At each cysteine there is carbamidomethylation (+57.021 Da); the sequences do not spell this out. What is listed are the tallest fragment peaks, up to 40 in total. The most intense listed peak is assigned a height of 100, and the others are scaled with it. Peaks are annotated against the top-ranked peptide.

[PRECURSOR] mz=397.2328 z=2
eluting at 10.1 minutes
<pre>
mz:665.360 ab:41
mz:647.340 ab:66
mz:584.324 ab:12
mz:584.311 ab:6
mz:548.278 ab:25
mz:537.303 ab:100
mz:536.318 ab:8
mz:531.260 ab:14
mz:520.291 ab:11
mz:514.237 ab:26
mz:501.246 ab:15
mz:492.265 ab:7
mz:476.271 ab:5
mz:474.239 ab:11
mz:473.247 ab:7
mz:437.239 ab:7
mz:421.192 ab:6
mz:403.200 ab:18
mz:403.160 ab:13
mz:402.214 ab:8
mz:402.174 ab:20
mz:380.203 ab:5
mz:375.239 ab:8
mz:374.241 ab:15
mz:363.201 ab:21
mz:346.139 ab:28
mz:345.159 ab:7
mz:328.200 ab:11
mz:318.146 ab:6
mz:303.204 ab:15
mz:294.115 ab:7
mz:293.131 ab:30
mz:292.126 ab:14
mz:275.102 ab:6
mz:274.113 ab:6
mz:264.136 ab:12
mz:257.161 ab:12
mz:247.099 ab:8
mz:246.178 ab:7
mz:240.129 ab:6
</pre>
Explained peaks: 246.178 [y2+], 257.161 [b2+], 264.136 [int QY-CO], 292.126 [int QY], 303.204 [y3+], 374.241 [y4+], 402.214 [b3-H2O+], 403.200 [b3-NH3+], 473.247 [b4-H2O+], 474.239 [b4-NH3+], 520.291 [a5+], 531.260 [b5-NH3+], 537.303 [y5+], 548.278 [b5+], 647.340 [b6+], 665.360 [y6+]
First choice: KQYAGVK (prob. 99%)
Modifications: none
Formula: C36H60N10O10
Monoisotopic mass: 792.4494 Da
Precursor mass error: +2.1 ppm
Protein: 2-oxoglutarate-dependent ethylene/succinate-forming enzyme (CCNA_00200, A0A0H3C4P2)
Location: 66-72
Protein's organism: Caulobacter vibrioides
Neutral mass: 792.451 Da
Order not fixed by the main ion series: none

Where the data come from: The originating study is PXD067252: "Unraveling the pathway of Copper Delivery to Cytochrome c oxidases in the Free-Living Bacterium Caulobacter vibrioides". The sample comes from Caulobacter vibrioides NA1000. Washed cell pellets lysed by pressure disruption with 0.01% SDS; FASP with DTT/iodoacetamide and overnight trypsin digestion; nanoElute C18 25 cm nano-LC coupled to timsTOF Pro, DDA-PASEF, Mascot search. Protein cleavage by trypsin. MS instrument: timsTOF Pro.